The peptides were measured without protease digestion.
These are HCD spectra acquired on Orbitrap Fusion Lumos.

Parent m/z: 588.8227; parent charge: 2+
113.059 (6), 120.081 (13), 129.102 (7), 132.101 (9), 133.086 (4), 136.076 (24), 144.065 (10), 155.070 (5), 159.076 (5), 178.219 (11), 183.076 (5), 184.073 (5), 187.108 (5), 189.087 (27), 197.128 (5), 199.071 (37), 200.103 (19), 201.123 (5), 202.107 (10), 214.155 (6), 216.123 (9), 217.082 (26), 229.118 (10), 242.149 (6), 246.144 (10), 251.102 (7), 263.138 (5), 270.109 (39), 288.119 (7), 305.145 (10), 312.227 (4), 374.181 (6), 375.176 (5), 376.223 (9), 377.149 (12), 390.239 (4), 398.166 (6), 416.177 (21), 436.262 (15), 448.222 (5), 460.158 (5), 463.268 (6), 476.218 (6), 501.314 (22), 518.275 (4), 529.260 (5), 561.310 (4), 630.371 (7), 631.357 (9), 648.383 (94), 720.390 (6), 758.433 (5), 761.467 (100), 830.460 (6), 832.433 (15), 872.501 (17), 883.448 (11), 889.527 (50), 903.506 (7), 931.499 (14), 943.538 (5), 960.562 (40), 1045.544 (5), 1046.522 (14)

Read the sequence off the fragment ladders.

Converting the precursor at m/z 588.8227 (2+) to neutral mass gives 1175.631 Da.

Start at 19.018 (water plus a proton) and follow the y series from the C-terminus:
y1 132.101: +113.083 = L/I
y2 246.144: +114.043 = N
y4 501.314: +255.170 = maybe R + V; order not shown
y5 648.383: +147.069 = F
y6 761.467: +113.084 = L/I
y7 889.527: +128.060 = Q
y8 960.562: +71.035 = A
Last y ion to MH+: 216.08 = maybe C + L/I, or D + T, or E + S; order not shown

Reading from the N-terminal end, the b series starts at a proton (1.007):
b2 217.082: +216.075 = maybe C + L/I, or D + T, or E + S; order not shown
b3 288.119: +71.037 = A
b4 416.177: +128.058 = Q
b5 529.260: +113.083 = L/I
b7 832.433: +303.173 = maybe F + R; order not shown
b8 931.499: +99.066 = V
b9 1045.544: +114.045 = N
From the last b ion up to MH+ less water: 113.08 = L/I

b 832.433 plus y 501.314 differs from the neutral mass plus two protons by 156.10 = R

What the steps support is {216.075}AQLFRVNL; they leave the rest open. Any L could be I.

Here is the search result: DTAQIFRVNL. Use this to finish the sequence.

DT weighs 216.075, for the gap of 216.075.
The whole peptide comes to 1175.630 Da, against 1175.631 measured.

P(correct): 99%
Assignments:
m/z 761.467: y6
m/z 648.383: y5
m/z 889.527: y7
m/z 960.562: y8
m/z 270.109: b3-H2O
m/z 199.071: b2-H2O
m/z 189.087: a2
m/z 217.082: b2
m/z 501.314: y4
m/z 416.177: b4
m/z 200.103: AQ internal
m/z 872.501: y7-NH3
m/z 832.433: b7
m/z 931.499: b8
m/z 120.081: immonium F
m/z 246.144: y2
m/z 229.118: y2-NH3
m/z 631.357: y5-NH3
m/z 132.101: y1
m/z 903.506: a8
m/z 288.119: b3
m/z 398.166: b4-H2O
m/z 242.149: QI internal
m/z 214.155: QI-CO internal
m/z 1045.544: b9
m/z 943.538: y8-NH3
m/z 529.260: b5